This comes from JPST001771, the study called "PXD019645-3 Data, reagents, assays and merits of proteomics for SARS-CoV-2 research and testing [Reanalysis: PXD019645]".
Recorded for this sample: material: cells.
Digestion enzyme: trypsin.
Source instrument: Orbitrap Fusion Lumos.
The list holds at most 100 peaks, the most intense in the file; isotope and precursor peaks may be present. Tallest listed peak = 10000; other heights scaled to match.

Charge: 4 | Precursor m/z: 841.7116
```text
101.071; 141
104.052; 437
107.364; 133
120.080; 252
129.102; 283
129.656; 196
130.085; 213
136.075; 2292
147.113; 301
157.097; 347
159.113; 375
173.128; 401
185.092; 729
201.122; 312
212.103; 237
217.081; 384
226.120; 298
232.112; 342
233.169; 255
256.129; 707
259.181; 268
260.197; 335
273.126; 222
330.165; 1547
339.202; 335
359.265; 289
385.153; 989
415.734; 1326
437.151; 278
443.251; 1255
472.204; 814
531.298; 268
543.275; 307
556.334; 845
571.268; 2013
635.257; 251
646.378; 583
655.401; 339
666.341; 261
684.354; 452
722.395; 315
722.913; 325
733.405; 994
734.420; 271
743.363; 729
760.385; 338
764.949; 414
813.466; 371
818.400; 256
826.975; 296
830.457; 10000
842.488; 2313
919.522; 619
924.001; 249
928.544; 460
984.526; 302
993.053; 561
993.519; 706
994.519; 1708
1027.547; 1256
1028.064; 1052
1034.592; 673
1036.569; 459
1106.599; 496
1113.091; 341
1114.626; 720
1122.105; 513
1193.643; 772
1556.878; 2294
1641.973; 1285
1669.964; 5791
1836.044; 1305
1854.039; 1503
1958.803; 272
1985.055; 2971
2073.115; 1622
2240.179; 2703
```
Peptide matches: {"TDLLLVNHKPSPQIIPSMSVSIYPSSAEVLK": "99%"}
PTMs: none; Molecular formula: C152H251N37O46S; Mass error: +0.4 ppm; Share of listed intensity explained: 76%; Bonds covered: 21 of 30; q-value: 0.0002
Fragment assignments:
y1 147.113
y2 260.197
y3 359.265
y6 646.378
y7 733.405
y8 830.457
y8^2 415.734
y9 993.519
y10 1106.599
y11 1193.643
b2 217.081
b3 330.165
b4 443.251
b5 556.334
b6 655.401
b9 1034.592
b13^2 722.395
b14 1556.878
b15 1669.964
b17 1854.039
b18 1985.055
b18^2 993.053
b19^2 1036.569
y1-H2O 129.102
y1-NH3 130.085
b10-NH3 1114.626
b15-NH3^2 826.975
b17-H2O 1836.044
b18-NH3^2 984.526
b19-H2O^2 1027.547
b19-NH3^2 1028.064
b21-H2O 2240.179
a15 1641.973
internal PS-CO 157.097
internal SI-CO 173.128
internal PS 185.092
internal SI 201.122
internal PQ 226.120
internal PQI 339.202
internal PSSAE 472.204
internal PSSAEV 571.268
imm(Q) 101.071
imm(M) 104.052
imm(Y) 136.075